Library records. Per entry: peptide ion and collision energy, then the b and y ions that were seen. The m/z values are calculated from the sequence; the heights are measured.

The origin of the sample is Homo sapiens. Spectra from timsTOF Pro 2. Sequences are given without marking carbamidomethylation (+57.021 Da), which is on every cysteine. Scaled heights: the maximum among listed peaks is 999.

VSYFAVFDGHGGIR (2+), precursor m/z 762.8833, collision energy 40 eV
568.277 491 [b5]
596.326 198 [y6]
667.345 428 [b6]
711.353 999 [y7]
858.422 539 [y8]
957.490 404 [y9]
1028.527 301 [y10]
1175.596 206 [y11]

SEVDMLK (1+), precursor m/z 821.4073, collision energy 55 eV
217.082 508 [b2]
391.237 704 [y3]
431.177 884 [b4]
506.264 999 [y4]
562.218 639 [b5]
605.333 344 [y5]
675.302 172 [b6]
734.375 491 [y6]

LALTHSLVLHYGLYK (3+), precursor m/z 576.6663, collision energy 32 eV
310.176 402 [y2]
399.260 626 [b4]
418.255 52 [b8^2]
480.282 299 [y4]
536.319 477 [b5]
543.327 620 [b10^2]
596.840 539 [y10^2]
623.351 482 [b6]
643.345 999 [y5]
653.369 517 [b12^2]
665.369 695 [y11^2]
709.911 207 [b13^2]
715.893 712 [y12^2]
736.435 241 [b7]
772.435 465 [y13^2]
780.404 913 [y6]
807.954 568 [y14^2]
835.504 632 [b8]
893.488 442 [y7]
948.588 224 [b9]
992.556 379 [y8]
1085.647 333 [b10]
1105.641 528 [y9]
1192.672 500 [y10]
1329.731 310 [y11]

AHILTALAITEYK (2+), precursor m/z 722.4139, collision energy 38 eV
209.103 603 [b2]
322.187 375 [b3]
435.271 839 [b4]
536.319 513 [b5]
540.266 326 [y4]
607.356 381 [b6]
653.350 389 [y5]
720.440 153 [b7]
724.388 423 [y6]
791.477 479 [b8]
837.472 451 [y7]
908.509 999 [y8]
1009.556 916 [y9]
1122.641 534 [y10]
1134.652 416 [b11]
1235.725 486 [y11]
1297.715 305 [b12]

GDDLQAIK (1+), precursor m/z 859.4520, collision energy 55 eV
288.083 618 [b3]
401.167 999 [b4]
459.293 752 [y4]
529.225 566 [b5]
572.377 587 [y5]
600.262 278 [b6]
687.404 515 [y6]

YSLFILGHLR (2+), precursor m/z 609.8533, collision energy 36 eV
364.187 233 [b3]
482.283 488 [y4]
511.255 688 [b4]
595.367 666 [y5]
708.452 999 [y6]
855.520 100 [y7]
968.604 455 [y8]
1055.636 966 [y9]

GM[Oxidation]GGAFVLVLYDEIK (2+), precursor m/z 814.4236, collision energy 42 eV
537.213 741 [b6]
636.281 881 [b7]
667.330 956 [y5]
749.365 537 [b8]
780.414 795 [y6]
848.433 655 [b9]
879.482 580 [y7]
992.566 999 [y8]
1091.635 644 [y9]
1124.581 763 [b11]
1238.703 344 [y10]
1309.740 419 [y11]
1423.783 634 [y13]

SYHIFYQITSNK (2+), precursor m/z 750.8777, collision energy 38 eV
251.103 202 [b2]
348.188 309 [y3]
388.162 797 [b3]
449.235 999 [y4]
501.246 741 [b4]
562.320 606 [y5]
648.314 932 [b5]
690.378 814 [y6]
811.377 247 [b6]
853.441 870 [y7]
939.436 651 [b7]
1000.510 937 [y8]
1052.520 421 [b8]
1113.594 685 [y9]
1240.600 483 [b10]
1250.653 432 [y10]
1354.643 365 [b11]

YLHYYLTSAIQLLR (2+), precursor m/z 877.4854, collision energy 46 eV
414.214 801 [b3]
529.346 561 [y4]
577.277 136 [b4]
642.430 438 [y5]
713.467 142 [y6]
740.340 999 [b5]
800.499 401 [y7]
853.424 284 [b6]
901.547 327 [y8]
1014.631 426 [y9]
1112.541 401 [b9]
1177.694 395 [y10]
1225.625 302 [b10]
1340.757 278 [y11]
1466.768 247 [b12]
1477.816 296 [y12]

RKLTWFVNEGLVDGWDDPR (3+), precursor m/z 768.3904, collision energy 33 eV
272.172 410 [y2]
480.215 811 [y8^2]
499.335 655 [b4]
502.226 393 [y4]
536.757 999 [y9^2]
587.822 303 [b9^2]
616.333 835 [b10^2]
629.789 508 [y11^2]
672.875 737 [b11^2]
685.414 532 [b5]
722.409 737 [b12^2]
745.326 450 [y6]
779.922 467 [b13^2]
832.483 369 [b6]
860.353 393 [y7]
901.473 761 [b15^2]
931.551 639 [b7]
959.422 901 [y8]
1072.506 237 [y9]
1129.527 704 [y10]
1231.658 516 [b10]
1258.570 393 [y11]
1344.742 434 [b11]
1372.613 688 [y12]

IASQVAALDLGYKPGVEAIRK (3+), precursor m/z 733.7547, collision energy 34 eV
272.160 487 [b3]
400.219 423 [b4]
499.287 230 [b5]
499.311 368 [y9^2]
570.325 93 [b6]
580.843 291 [y10^2]
609.354 512 [y11^2]
641.362 256 [b7]
665.896 310 [y12^2]
723.409 320 [y13^2]
754.446 183 [b8]
779.951 391 [y14^2]
815.470 359 [y15^2]
850.988 999 [y16^2]
869.473 157 [b9]
892.483 259 [b18^2]
900.523 637 [y17^2]
964.552 32 [y18^2]
997.615 61 [y9]
1008.068 227 [y19^2]
1039.578 138 [b11]
1043.586 295 [y20^2]
1160.679 170 [y10]
1202.642 240 [b12]

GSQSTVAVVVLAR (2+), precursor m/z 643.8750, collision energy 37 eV
273.119 261 [b3]
359.240 282 [y3]
360.151 307 [b4]
458.309 440 [y4]
461.199 240 [b5]
557.377 290 [y5]
656.445 979 [y6]
727.482 999 [y7]
730.373 236 [b8]
826.551 423 [y8]
927.599 576 [y9]
1014.631 498 [y10]
1142.689 257 [y11]

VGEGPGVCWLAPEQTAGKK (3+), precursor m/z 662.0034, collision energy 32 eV
332.229 691 [y3]
429.738 490 [y8^2]
465.256 534 [y9^2]
497.235 999 [b6]
504.314 434 [y5]
596.304 440 [b7]
614.838 993 [y11^2]
632.373 346 [y6]
694.853 616 [y12^2]
756.334 540 [b8]
761.415 446 [y7]
821.424 628 [y15^2]
849.935 735 [y16^2]
858.468 679 [y8]
929.505 402 [y9]
942.414 521 [b9]
1042.589 377 [y10]
1055.498 371 [b10]
1126.535 440 [b11]
1228.668 226 [y11]